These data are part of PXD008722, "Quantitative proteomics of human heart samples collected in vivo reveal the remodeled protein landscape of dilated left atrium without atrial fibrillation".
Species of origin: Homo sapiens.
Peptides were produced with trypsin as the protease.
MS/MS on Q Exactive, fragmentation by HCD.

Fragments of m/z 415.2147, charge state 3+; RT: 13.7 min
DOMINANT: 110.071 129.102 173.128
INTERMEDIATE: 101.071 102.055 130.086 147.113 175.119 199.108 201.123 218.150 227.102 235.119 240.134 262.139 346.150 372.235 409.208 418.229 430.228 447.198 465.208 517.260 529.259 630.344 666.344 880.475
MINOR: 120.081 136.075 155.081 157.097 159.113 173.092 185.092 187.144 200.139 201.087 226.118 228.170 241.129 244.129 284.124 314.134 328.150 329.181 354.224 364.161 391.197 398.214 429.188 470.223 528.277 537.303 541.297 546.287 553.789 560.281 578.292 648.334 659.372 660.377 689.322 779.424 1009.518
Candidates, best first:
1. HPETLEKFDK: 0.99
Modifications: none; Formula: C56H86N14O18; Precursor error: -1.8 ppm; Bonds covered: 9 of 9; Observed mass: 1242.622 Da; Specificity: one end was not made by the enzyme
Interpreted peaks:
- immonium E, 102.055
- immonium H, 110.071
- immonium F, 120.081
- y1-H2O, 129.102
- y1-NH3, 130.086
- y1, 147.113
- b2, 235.119
- y2-H2O, 244.129
- y2, 262.139
- internal PET, 328.150
- b3-H2O, 346.150
- b3, 364.161
- y3-H2O, 391.197
- y3, 409.208
- b4-H2O, 447.198
- b4, 465.208
- y4, 537.303
- y9 2+, 553.789
- b5-H2O, 560.281
- b5, 578.292
- y5-H2O, 648.334
- y5, 666.344
- b6-H2O, 689.322
- y6, 779.424
- y7, 880.475
- y8, 1009.518